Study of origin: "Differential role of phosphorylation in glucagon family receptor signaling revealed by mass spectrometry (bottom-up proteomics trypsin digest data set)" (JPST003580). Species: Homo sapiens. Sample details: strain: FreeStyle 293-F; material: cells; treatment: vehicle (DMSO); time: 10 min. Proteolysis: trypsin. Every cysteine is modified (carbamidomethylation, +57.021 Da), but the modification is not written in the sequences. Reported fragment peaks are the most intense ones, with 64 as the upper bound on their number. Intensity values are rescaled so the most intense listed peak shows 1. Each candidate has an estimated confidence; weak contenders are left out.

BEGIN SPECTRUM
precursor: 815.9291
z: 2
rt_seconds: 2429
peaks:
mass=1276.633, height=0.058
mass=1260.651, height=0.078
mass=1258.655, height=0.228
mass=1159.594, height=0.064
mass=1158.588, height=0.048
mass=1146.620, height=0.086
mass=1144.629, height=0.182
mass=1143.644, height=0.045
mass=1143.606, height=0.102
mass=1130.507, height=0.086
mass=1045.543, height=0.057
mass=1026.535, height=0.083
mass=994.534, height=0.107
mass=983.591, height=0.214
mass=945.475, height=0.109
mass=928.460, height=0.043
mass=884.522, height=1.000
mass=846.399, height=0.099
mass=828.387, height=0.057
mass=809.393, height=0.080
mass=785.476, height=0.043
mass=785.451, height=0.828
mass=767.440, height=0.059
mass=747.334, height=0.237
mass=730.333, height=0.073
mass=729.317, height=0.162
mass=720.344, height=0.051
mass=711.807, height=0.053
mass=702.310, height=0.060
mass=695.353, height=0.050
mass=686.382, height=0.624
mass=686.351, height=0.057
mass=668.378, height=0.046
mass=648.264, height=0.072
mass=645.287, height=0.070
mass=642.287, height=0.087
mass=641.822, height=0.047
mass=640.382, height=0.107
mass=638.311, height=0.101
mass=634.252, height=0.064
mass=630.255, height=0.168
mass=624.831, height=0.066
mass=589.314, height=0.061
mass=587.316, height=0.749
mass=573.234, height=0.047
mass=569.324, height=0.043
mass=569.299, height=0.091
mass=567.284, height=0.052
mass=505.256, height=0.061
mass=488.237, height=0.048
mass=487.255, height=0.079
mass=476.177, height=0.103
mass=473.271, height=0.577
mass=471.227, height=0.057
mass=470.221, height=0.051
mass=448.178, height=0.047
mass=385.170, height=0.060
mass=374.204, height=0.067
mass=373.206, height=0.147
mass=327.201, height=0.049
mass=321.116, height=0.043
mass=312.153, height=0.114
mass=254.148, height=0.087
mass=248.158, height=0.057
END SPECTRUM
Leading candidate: GTLTDCVVVVNPQTK
Estimated confidence: high
Competing matches: -
Formula: C69H119N19O24S; Precursor error: +2.5 ppm; Intensity explained: 71%; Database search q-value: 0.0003; From protein: Heterogeneous nuclear ribonucleoprotein A0 (HNRNPA0, Q13151); Order taken from the database: G1-T4, P12-Q13, T14-K15
Fragment matches: {"248.158": "y2", "254.148": "b3-H2O", "373.206": "b4", "470.221": "b5-H2O", "473.271": "y4", "476.177": "int(TDCV)", "488.237": "b5", "569.299": "y5-H2O", "587.316": "y5", "630.255": "b6-H2O", "648.264": "b6", "668.378": "y6-H2O", "686.382": "y6", "729.317": "b7-H2O", "747.334": "b7", "767.440": "y7-H2O", "785.451": "y7", "828.387": "b8-H2O", "846.399": "b8", "884.522": "y8", "945.475": "b9", "983.591": "y9", "1026.535": "b10-H2O", "1143.606": "y10", "1158.588": "b11", "1159.594": "b11 isotope", "1258.655": "y11"}